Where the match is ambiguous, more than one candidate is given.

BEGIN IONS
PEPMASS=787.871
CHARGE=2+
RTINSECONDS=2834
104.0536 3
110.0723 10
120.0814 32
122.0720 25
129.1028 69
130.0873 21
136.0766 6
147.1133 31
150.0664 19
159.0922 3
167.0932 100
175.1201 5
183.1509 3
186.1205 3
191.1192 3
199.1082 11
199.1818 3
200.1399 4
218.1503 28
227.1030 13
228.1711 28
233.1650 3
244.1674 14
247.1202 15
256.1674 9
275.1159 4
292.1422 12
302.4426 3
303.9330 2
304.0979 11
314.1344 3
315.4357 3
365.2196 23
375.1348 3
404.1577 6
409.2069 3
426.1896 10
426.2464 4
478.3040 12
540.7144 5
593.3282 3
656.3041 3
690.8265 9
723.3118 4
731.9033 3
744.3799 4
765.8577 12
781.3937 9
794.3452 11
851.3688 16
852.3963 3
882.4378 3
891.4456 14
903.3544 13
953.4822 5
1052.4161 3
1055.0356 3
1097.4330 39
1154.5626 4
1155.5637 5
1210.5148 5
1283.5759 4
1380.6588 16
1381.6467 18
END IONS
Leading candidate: [Carbamidomethyl]-HPESNTAGMDIFAK, 80%; or H[Carbamidomethyl]PESNTAGMDIFAK, 10%
The doubt is over which residue is modified.
From protein: Chloride intracellular channel protein 4 (CLIC4, Q9Y696)
Location: 111-124
Matched peaks, assuming the first: 147.11 = y1, 218.15 = y2, 365.22 = y3, 478.30 = y4, 593.33 = y5, 781.39 = y7, 953.48 = y9, 1154.56 = y11, 1283.58 = y12, 1380.66 = y13, 690.83 = y13²⁺, 292.14 = b2, 723.31 = b6, 794.35 = b7, 851.37 = b8, 426.19 = b8²⁺, 1097.43 = b10, 1210.51 = b11, 129.10 = y1-H2O, 130.09 = y1-NH3, 200.14 = y2-H2O, 540.71 = b10-NH3²⁺, 167.09 = a1, 199.11 = int(PE-CO), 227.10 = int(PE), 304.10 = int(GMD), 314.13 = int(PES), 375.13 = int(AGMD), 104.05 = immonium M, 110.07 = immonium H, 120.08 = immonium F, 1155.56 = y11+i

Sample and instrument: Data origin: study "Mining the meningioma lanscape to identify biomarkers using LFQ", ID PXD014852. Material from Homo sapiens was analysed. The sample: material: brain tumor tissue; clinical group: meningioma. Protease used: trypsin. Run on Q Exactive, fragmented with HCD.